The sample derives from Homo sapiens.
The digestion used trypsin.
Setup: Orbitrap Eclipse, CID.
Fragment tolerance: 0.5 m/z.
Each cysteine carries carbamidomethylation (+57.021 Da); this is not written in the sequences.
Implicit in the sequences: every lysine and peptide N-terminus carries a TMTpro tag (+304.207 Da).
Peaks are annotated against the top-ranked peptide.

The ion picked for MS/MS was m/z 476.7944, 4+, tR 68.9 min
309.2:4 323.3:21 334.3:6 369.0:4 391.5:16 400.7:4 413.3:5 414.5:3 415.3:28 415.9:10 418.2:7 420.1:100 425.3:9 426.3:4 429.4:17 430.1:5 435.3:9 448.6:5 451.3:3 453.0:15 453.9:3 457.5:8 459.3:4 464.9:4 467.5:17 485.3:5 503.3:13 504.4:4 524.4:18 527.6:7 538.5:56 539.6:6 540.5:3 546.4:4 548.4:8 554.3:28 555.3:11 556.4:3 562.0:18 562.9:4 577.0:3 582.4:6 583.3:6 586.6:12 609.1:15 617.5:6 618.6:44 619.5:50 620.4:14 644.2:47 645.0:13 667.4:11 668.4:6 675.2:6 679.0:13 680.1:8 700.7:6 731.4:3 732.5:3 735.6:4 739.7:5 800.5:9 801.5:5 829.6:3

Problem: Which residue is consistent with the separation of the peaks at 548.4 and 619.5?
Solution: The match is alanine (A): gap 71.1, residue mass 71.0.

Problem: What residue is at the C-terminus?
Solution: R (arginine).

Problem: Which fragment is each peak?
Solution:
- 435.3: y3
- 548.4: y4
- 619.5: y5
- 732.5: y6
- 829.6: y7
- 415.3: y7^2+
- 609.1: y10^2+
- 546.4: b2
- 617.5: b3
- 538.5: b7^2+
- 429.4: b9^3+
- 679.0: b10^2+
- 453.0: b10^3+
- 620.4: y5 13C

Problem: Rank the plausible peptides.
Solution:
#1 LQAAHLHPIAIFIR [99%]

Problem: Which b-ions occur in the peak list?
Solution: b2, b3, b7, b9 and b10.

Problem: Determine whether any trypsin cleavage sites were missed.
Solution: None were missed.

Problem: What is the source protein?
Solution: Disks large homolog 4 (DLG4, P78352), residues 638 to 651.

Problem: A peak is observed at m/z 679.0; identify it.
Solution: Peak m/z 679.0 -> b10^2+: the first 10 residues (LQAAHLHPIA), charge 2+.